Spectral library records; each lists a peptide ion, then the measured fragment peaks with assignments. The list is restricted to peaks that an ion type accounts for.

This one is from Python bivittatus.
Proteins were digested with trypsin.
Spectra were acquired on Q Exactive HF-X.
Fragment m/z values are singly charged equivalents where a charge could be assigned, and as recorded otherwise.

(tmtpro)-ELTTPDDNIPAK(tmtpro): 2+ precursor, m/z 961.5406
305.214 8 [whole tag]; 328.114 2 [internal PDD]; 406.262 4 [a1]; 434.257 26 [b1]; 442.157 4 [internal PDDN]; 451.320 24 [y1];
519.346 3 [a2]; 522.357 3 [y2]; 547.341 16 [b2]; 555.241 3 [internal PDDNI]; 601.401 1 [y3-H2O]; 619.410 100 [y3];
630.378 4 [b3-H2O]; 648.389 20 [b3]; 721.442 5 [a4]; 731.426 9 [b4-H2O]; 732.495 7 [y4]; 749.437 30 [b4];
846.538 9 [y5]; 1076.541 13 [b7]; 1156.616 1 [y8-NH3]; 1162.592 2 [a8]; 1172.572 1 [b8-H2O]; 1173.645 17 [y8];
1190.586 21 [b8]; 1274.691 3 [y9]; 1275.678 7 [a9]; 1285.659 2 [b9-H2O]; 1303.671 21 [b9]; 1375.741 3 [y10];
1454.735 1 [b11-NH3]; 1471.763 2 [b11]; 1488.822 2 [y11]; 1922.071 41 [precursor]
Match probability: 0.99

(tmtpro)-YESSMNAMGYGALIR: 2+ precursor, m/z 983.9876
136.076 2 [Imm-Y]; 158.092 2 [y1-NH3]; 175.119 13 [y1]; 271.176 2 [y2-NH3]; 305.214 7 [whole tag]; 440.283 5 [a1];
468.278 9 [b1]; 529.346 2 [y5]; 569.326 2 [a2]; 597.321 7 [b2]; 684.353 3 [b3]; 692.414 1 [y6];
749.432 4 [y7]; 753.372 1 [b4-H2O]; 771.385 3 [b4]; 880.472 3 [y8]; 902.424 3 [b5]; 951.505 3 [y9];
1016.468 6 [b6]; 1048.522 2 [y10-NH3]; 1065.550 4 [y10]; 1087.505 9 [b7]; 1196.594 3 [y11]; 1218.544 3 [b8];
1275.567 5 [b9]; 1283.624 5 [y12]; 1370.656 13 [y13]; 1438.626 1 [b10]; 1495.646 1 [b11]; 1499.697 10 [y14];
1662.759 4 [b13-NH3]; 1966.967 100 [precursor]
Match probability: 0.99

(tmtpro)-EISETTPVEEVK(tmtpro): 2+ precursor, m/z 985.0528
305.214 10 [whole tag]; 326.171 2 [internal PVE]; 406.262 3 [a1]; 434.257 24 [b1]; 451.320 32 [y1]; 455.214 2 [internal PVEE];
519.346 3 [a2]; 547.341 12 [b2]; 550.389 11 [y2]; 554.283 1 [internal PVEEV]; 634.373 7 [b3]; 661.420 1 [y3-H2O];
679.430 9 [y3]; 735.420 2 [a4]; 763.416 12 [b4]; 790.464 1 [y4-H2O]; 808.474 10 [y4]; 836.469 1 [a5];
846.455 4 [b5-H2O]; 864.464 13 [b5]; 937.513 2 [a6]; 947.500 11 [b6-H2O]; 965.511 23 [b6]; 1004.595 37 [y6];
1044.552 1 [b7-H2O]; 1105.643 8 [y7]; 1133.634 1 [a8]; 1161.631 6 [b8]; 1206.690 7 [y8]; 1290.676 6 [b9];
1335.731 3 [y9]; 1419.719 8 [b10]; 1422.765 7 [y10]; 1518.783 7 [b11]; 1535.846 5 [y11]; 1969.096 100 [precursor]
Match probability: 0.99

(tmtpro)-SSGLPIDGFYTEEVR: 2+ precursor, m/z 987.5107
120.081 1 [Imm-F]; 136.076 2 [Imm-Y]; 158.092 1 [y1-NH3]; 175.119 9 [y1]; 257.161 1 [y2-NH3]; 274.187 12 [y2];
305.214 3 [whole tag]; 326.171 1 [internal PID]; 364.251 1 [a1]; 392.246 8 [b1]; 403.230 4 [y3]; 479.278 3 [b2];
532.272 1 [y4]; 536.300 11 [b3]; 621.389 12 [a4]; 633.321 2 [y5]; 649.384 26 [b4]; 796.384 2 [y6];
859.521 4 [b6]; 943.454 1 [y7]; 974.548 15 [b7]; 983.448 1 [y8-NH3]; 1000.473 63 [y8]; 1031.569 4 [b8];
1098.472 1 [y9-NH3]; 1115.501 4 [y9]; 1178.638 4 [b9]; 1228.585 1 [y10]; 1325.638 28 [y11]; 1341.702 2 [b10];
1438.725 2 [y12]; 1495.745 4 [y13]; 1582.776 6 [y14]; 1700.833 2 [b13]; 1974.013 100 [precursor]
Match probability: 0.99

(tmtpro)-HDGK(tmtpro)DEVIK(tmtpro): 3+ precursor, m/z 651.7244
110.072 3 [Imm-H]; 305.214 8 [whole tag]; 414.278 3 [a1]; 442.273 6 [b1]; 451.320 19 [y1]; 557.300 16 [b2];
564.404 9 [y2]; 605.360 1 [internal DGK(tmtpro)]; 663.473 5 [y3]; 774.502 1 [y4-H2O]; 792.515 8 [y4]; 907.540 3 [y5];
1046.624 2 [b4]; 1161.650 13 [b5]; 1290.693 9 [b6]; 1361.764 3 [a7]; 1389.761 11 [b7]; 1396.865 14 [y7];
1474.843 1 [a8]; 1502.844 10 [b8]; 1511.892 6 [y8]; 1953.157 100 [precursor]
Match probability: 0.99

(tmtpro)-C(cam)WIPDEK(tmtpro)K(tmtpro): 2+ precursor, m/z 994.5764
305.215 7 [whole tag]; 437.251 3 [a1]; 451.321 7 [y1]; 465.246 18 [b1]; 623.330 9 [a2]; 651.325 30 [b2];
736.415 11 [a3]; 764.409 37 [b3]; 774.433 4 [internal PDEK(tmtpro)]; 883.623 8 [y2]; 976.490 9 [b5]; 1012.666 19 [y3];
1105.532 3 [b6]; 1127.693 3 [y4]; 1206.737 2 [y5-H2O]; 1224.746 82 [y5]; 1337.830 9 [y6]; 1523.912 6 [y7];
1537.834 4 [b7]; 1988.148 100 [precursor]
Match probability: 0.99